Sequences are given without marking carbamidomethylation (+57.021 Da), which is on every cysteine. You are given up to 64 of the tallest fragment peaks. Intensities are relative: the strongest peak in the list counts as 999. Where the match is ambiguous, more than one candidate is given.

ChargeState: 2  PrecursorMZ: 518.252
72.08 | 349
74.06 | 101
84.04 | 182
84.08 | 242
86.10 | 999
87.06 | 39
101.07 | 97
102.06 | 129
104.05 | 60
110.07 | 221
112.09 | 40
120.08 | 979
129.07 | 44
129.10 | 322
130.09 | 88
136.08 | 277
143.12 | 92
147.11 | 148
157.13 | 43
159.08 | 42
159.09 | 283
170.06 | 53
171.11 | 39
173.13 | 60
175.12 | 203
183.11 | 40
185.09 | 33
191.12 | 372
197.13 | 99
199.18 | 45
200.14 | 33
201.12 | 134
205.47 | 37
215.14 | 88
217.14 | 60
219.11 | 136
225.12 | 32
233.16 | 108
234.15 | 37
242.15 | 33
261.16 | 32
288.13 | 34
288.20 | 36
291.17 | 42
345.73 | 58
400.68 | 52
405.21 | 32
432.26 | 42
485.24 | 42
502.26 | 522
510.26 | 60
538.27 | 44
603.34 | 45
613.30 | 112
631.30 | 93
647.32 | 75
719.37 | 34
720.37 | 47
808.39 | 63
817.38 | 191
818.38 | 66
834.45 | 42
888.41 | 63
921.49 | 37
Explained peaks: 84.04 = immonium E-H2O; 84.08 = immonium K-NH3; 87.06 = immonium N; 102.06 = immonium E; 120.08 = immonium F; 129.10 = y_1-H2O+; 130.09 = y_1-NH3+; 147.11 = y_1+; 159.09 = immonium W; 191.12 = a_2+; 219.11 = b_2+; 234.15 = y_2+; 291.17 = y_3+; 400.68 = y_7-NH3++; 405.21 = y_4+; 485.24 = y_5-NH3+; 502.26 = y_5+; 613.30 = y_6-H2O+; 631.30 = y_6+; 817.38 = y_7+; 888.41 = y_8+
Suggested sequence: FAWEPNGSK (confidence 99%)
Molecular formula: C48H66N12O14
Theoretical neutral mass: 1034.4821 Da
Explained intensity: 50%
Backbone bonds with an ion: 8 of 8
Stretches of unproven order: none

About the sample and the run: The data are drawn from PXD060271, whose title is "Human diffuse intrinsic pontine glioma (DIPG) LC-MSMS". Organism(s): Homo sapiens. The study examines how H3.3K27M oncohistones drive CREB5/ID1 expression to sustain stem-like states in diffuse intrinsic pontine glioma (DIPG) cells, and how CREB5 works with the chromatin remodeler BRG1. This dataset is an anti-Flag immunoprecipitation mass spectrometry experiment in DIPG cells, comparing a Flag-tagged bait with an empty vector control. Experimental condition: material: cells; extract: anti-Flag immunoprecipitation. The peptides come from proteins digested with trypsin. Acquisition: HCD on Q Exactive HF.